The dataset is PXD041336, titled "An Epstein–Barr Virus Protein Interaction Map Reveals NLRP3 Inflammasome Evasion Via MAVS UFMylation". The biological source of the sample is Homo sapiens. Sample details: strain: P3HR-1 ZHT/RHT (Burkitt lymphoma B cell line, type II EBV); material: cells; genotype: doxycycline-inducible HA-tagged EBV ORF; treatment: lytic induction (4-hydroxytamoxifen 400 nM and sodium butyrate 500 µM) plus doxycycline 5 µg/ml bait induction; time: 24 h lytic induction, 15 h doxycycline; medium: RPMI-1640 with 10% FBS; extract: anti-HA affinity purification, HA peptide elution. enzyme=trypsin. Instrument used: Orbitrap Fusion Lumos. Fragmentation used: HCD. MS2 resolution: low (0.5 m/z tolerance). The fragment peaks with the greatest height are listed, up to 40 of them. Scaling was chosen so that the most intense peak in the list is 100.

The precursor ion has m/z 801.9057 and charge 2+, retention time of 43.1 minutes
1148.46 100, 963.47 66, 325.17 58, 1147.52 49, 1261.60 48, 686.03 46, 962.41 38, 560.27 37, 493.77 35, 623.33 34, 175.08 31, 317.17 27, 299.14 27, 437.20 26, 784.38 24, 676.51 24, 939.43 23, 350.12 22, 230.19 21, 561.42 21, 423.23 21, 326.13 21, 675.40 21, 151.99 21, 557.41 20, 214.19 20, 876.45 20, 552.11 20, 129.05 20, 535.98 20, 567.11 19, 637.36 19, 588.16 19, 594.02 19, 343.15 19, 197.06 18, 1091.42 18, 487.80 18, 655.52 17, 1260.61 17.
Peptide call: ITQLGQSAEDLQGSR, probability 90%
Mods: none
Molecular formula: C65H111N21O26
Share of listed intensity explained: 32%
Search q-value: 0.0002
Species: Homo sapiens
Ion assignments: y1 = 175.08; b2-H2O = 197.06; b3-H2O = 325.17; b3 = 343.15; y5 = 560.27; b6-H2O = 623.33; y6 = 675.40; y13-H2O^2 = 686.03; y9 = 962.41; y11 = 1147.52; y12 = 1260.61